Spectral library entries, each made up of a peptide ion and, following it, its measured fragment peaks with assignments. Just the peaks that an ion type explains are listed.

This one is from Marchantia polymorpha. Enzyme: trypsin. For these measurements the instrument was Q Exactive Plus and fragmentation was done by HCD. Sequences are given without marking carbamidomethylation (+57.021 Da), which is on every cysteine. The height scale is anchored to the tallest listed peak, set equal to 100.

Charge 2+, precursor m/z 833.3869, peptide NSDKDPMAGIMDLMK
104.053 8 imm(M)
129.102 45 y1-H2O+
130.086 9 y1-NH3+
147.113 24 y1+
202.082 22 b2+
244.128 15 DK internal
278.153 18 y2+
317.108 7 b3+
359.154 8 DKD internal
391.237 12 y3+
446.188 7 SDKD internal
506.268 7 y4+
542.216 12 b5-H2O+
543.202 17 b5-NH3+
560.230 54 b5+
637.303 15 y5+
638.267 9 b12++
675.335 12 y12++
732.846 8 y13++
776.365 8 y14++
807.411 17 y7+
824.381 9 parent-H2O++
824.870 21 parent-NH3++
878.448 12 y8+
916.379 7 b9+
1106.538 100 y10+
1221.566 32 y11+
1275.539 9 b12+
Match confidence: 99%

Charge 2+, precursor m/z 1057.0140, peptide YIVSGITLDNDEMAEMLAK
136.075 35 imm(Y)
147.112 12 y1+
187.107 9 VS internal
218.149 19 y2+
244.128 11 VSG internal
249.159 84 a2+
258.144 10 SGI internal
277.154 100 b2+
331.233 16 y3+
359.192 17 SGIT internal
376.222 16 b3+
462.273 20 y4+
502.264 10 b5-H2O+
520.275 24 b5+
591.315 14 y5+
605.360 12 a6+
633.359 13 b6+
662.350 14 y6+
716.397 10 b7-H2O+
793.385 13 y7+
922.430 14 y8+
1037.455 13 y9+
1151.500 22 y10+
1266.530 62 y11+
1379.615 44 y12+
1480.661 100 y13+
1593.747 11 y14+
1650.762 27 y15+
1737.796 35 y16+
1836.877 12 y17+
Match confidence: 99%

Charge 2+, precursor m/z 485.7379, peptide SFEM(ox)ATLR
102.056 2 imm(E)
104.053 2 imm(M)
120.081 17 imm(F)
175.119 12 y1+
207.113 100 a2+
235.108 20 b2+
249.123 3 FE-CO internal
259.073 6 EM(ox)-H2O internal
277.085 3 EM(ox) internal
277.117 2 FE internal
288.202 6 y2+
364.151 4 b3+
389.250 11 y3+
442.220 4 y7++
442.274 2 y4-H2O+
453.736 5 parent-CH4SO++
460.287 21 y4+
543.325 14 y5-CH4SO+
607.323 18 y5+
672.367 37 y6-CH4SO+
718.352 3 y6-H2O+
736.364 35 y6+
Match confidence: 99%

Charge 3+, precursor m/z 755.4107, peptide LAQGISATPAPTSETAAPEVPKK
101.071 53 imm(Q)
102.055 16 imm(E)
129.102 20 y1-H2O+
147.113 17 y1+
157.133 25 a2+
171.112 14 GI internal
185.128 31 b2+
226.155 23 PK internal
299.171 15 QGI internal
313.187 23 b3+
370.208 35 b4+
372.260 80 y3+
455.297 20 a5+
471.330 15 y4+
483.292 14 b5+
677.863 76 y13++
697.423 75 y6+
761.908 100 y15++
768.462 32 y7+
812.434 35 y16++
839.500 26 y8+
891.466 31 y18++
940.545 24 y9+
976.517 16 y20++
1156.610 17 y11+
1354.722 43 y13+
1522.810 39 y15+
Match confidence: 99%

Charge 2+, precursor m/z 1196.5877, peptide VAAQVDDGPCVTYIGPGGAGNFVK
101.071 5 imm(Q)
147.112 4 y1+
171.113 14 b2+
200.103 15 AQ internal
242.150 6 b3+
271.140 11 AAQ internal
299.171 5 AQV internal
342.214 5 a4+
343.161 3 QVD internal
370.208 31 b4+
393.248 4 y3+
414.198 4 AQVD internal
441.282 6 a5+
452.251 3 b5-NH3+
469.276 11 b5+
564.314 11 y5+
584.307 6 b6+
635.351 3 y6+
692.374 5 y7+
699.331 9 b7+
756.352 5 b8+
846.446 31 y9+
886.442 5 y10-NH3+
903.467 100 y10+
1013.434 4 b10+
1016.551 25 y11+
1112.506 5 b11+
1179.616 22 y12+
1280.663 30 y13+
1379.729 5 y14+
1489.692 4 b14+
1636.814 15 y16+
1693.840 15 y17+
1808.865 7 y18+
1923.894 10 y19+
2022.972 4 y20+
Match confidence: 99%